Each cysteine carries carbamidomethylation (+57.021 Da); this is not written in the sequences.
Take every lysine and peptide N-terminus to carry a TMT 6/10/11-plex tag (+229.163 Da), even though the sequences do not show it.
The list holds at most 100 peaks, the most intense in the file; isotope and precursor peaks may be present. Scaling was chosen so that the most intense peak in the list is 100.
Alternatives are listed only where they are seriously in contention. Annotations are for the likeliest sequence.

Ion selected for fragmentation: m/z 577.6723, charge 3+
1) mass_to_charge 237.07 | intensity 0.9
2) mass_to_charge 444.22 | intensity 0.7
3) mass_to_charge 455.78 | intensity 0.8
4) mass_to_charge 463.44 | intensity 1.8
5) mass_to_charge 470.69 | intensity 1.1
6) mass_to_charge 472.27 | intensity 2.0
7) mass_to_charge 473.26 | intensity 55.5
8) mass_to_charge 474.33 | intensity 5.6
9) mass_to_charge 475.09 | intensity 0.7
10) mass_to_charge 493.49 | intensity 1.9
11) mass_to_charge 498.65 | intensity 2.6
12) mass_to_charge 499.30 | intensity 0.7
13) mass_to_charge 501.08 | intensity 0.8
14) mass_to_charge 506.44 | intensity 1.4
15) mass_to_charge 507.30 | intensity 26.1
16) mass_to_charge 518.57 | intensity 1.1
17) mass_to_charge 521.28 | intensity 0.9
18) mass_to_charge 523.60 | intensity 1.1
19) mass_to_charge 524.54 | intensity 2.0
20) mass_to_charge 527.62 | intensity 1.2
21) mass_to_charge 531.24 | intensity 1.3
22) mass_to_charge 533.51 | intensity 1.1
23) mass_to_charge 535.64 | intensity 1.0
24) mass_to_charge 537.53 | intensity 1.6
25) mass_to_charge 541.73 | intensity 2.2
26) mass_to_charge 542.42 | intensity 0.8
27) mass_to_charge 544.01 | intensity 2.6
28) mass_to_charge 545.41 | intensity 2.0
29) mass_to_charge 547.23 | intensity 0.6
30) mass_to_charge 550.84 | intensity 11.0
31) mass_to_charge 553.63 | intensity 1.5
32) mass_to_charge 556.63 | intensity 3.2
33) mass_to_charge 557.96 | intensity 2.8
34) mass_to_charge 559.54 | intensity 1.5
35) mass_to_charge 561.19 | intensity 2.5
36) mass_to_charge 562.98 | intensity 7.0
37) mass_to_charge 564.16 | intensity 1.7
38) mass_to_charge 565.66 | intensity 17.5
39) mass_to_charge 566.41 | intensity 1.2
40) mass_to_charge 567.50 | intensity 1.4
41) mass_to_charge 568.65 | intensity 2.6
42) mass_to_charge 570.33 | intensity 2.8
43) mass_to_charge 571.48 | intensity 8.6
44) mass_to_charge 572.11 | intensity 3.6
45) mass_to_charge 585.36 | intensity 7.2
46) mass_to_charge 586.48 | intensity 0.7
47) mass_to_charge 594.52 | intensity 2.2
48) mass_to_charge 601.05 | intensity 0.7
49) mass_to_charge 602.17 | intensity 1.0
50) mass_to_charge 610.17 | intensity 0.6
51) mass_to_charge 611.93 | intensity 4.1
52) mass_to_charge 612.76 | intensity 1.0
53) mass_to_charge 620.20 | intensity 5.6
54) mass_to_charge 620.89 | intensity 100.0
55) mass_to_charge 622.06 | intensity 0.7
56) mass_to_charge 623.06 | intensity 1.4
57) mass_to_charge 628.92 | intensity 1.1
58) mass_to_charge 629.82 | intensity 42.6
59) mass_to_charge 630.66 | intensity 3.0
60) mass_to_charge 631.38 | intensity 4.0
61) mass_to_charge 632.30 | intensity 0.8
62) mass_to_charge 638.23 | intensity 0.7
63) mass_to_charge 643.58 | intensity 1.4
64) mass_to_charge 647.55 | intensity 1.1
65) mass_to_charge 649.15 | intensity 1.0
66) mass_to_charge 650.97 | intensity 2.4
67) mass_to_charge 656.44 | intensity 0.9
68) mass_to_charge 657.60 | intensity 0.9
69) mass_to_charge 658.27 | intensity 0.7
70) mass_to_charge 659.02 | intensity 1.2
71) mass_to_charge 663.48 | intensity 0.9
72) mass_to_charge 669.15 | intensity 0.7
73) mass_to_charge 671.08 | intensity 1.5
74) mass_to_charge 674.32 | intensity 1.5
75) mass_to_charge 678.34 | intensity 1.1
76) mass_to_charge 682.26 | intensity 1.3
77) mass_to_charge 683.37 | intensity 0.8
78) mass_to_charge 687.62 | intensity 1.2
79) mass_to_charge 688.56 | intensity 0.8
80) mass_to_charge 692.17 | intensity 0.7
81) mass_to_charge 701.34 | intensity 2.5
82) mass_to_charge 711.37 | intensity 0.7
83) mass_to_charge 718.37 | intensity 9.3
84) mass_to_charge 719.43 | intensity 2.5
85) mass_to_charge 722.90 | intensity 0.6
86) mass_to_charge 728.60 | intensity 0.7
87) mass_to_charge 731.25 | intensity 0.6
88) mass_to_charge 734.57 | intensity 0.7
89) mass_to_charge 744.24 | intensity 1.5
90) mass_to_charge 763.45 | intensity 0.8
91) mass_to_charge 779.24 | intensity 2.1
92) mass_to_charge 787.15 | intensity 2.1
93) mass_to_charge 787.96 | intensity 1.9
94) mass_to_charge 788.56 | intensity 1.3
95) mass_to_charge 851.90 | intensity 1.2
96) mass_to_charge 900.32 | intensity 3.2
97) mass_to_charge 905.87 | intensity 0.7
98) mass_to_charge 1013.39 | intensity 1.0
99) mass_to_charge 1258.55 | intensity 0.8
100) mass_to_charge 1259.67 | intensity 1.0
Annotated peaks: y2+ at 473.26 | y4+ at 631.38 | y5+ at 718.37 | b7+ at 900.32 | b8++ at 507.30 | b9++ at 550.84 | b10++ at 594.52 | b11++ at 629.82 | b9-H2O++ at 541.73 | b10-H2O++ at 585.36 | b11-H2O++ at 620.89 | parent-H2O+++ at 571.48 | y2+ 13C at 474.33 | y4+ 13C at 632.30 | y5+ 13C at 719.43
First choice: TLSPTGNISSAPK
Confidence: 0.80
Also possible: ALSPNSTISSAPK [0.15]
Different peptides fit this precursor.

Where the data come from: Taxon: Homo sapiens. Digest: trypsin. Mass spectrometer: Orbitrap Fusion. Fragmentation method: CID. Fragments were measured at unit resolution, so match them within 0.5 m/z.